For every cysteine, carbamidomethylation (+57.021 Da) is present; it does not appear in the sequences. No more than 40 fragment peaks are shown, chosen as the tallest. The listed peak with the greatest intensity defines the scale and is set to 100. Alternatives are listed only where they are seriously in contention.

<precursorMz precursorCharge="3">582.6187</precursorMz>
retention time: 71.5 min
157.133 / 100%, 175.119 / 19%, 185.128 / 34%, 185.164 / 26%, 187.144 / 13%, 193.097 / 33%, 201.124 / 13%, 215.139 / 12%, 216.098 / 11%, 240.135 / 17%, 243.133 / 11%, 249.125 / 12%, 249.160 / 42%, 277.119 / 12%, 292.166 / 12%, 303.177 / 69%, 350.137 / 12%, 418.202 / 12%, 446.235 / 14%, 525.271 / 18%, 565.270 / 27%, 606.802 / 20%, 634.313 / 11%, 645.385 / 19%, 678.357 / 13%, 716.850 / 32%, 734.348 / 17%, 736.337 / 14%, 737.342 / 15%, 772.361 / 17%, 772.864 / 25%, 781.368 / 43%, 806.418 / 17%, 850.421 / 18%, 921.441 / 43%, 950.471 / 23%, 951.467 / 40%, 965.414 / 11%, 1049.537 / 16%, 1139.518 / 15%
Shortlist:
#1 ALEGYYKDQLFDQR [very strong]
Molecular formula: C79H116N20O25
Share of listed intensity explained: 58%
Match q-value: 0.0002
Peptide ends: one end was not made by the enzyme
Order not fixed by the main ion series: A1-L2, G4-Y5
Ions assigned:
| m/z | ion |
|---|---|
| 175.119 | y1 |
| 303.177 | y2 |
| 418.202 | y3 |
| 565.270 | y4 |
| 678.357 | y5 |
| 806.418 | y6 |
| 921.441 | y7 |
| 1049.537 | y8 |
| 525.271 | y8^2 |
| 606.802 | y9^2 |
| 716.850 | y11^2 |
| 781.368 | y12^2 |
| 185.128 | b2 |
| 772.361 | y12-H2O^2 |
| 157.133 | a2 |
| 215.139 | int. LE-CO |
| 243.133 | int. LE |
| 292.166 | int. YK |
| 772.864 | y12-H2O^2 13C |

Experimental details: Derived from Cricetulus griseus. Enzymatic digestion was performed using trypsin. These are HCD spectra acquired on Orbitrap Eclipse.